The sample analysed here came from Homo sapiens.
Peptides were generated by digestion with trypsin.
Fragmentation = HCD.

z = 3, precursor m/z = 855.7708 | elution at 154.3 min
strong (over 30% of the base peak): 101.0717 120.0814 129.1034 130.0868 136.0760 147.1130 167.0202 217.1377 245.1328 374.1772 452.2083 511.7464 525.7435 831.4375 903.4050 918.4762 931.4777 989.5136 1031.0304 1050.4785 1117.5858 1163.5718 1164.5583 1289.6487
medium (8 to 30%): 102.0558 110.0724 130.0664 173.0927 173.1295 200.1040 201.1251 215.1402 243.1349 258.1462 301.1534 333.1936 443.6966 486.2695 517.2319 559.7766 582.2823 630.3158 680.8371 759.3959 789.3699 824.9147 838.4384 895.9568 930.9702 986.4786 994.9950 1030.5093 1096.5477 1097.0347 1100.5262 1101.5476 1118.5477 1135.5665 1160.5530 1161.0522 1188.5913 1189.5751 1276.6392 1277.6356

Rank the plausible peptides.
QRDFNQNFILTAQASPSNTVWK (very high, 99%)

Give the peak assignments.
y_1 147.1130
y_2 333.1936
y_7 831.4375
y_8 918.4762
y_9 989.5136
y_10 1117.5858
y_11 1188.5913
y_12 1289.6487
b_6 789.3699
b_7 903.4050
b_7++ 452.2083
b_8 1050.4785
b_8++ 525.7435
b_9 1163.5718
b_9++ 582.2823
b_10 1276.6392
y_1-H2O 129.1034
y_1-NH3 130.0868
y_5-NH3 630.3158
y_10-NH3 1100.5262
b_7-NH3++ 443.6966
b_8-NH3++ 517.2319
b_11-NH3++ 680.8371
a_1 101.0717
a_9 1135.5665
internal-TA 173.0927
internal-TV-CO 173.1295
internal-AQ 200.1040
internal-TV 201.1251
internal-LT 215.1402
internal-TAQ 301.1534
immonium F 120.0814
b_10 M+1 1277.6356

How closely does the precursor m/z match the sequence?
From the calculated m/z, 855.7663, an error of +5.2 ppm follows.

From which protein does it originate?
NTF2-related export protein 1 (NXT1, Q9UKK6), residues 106 to 127.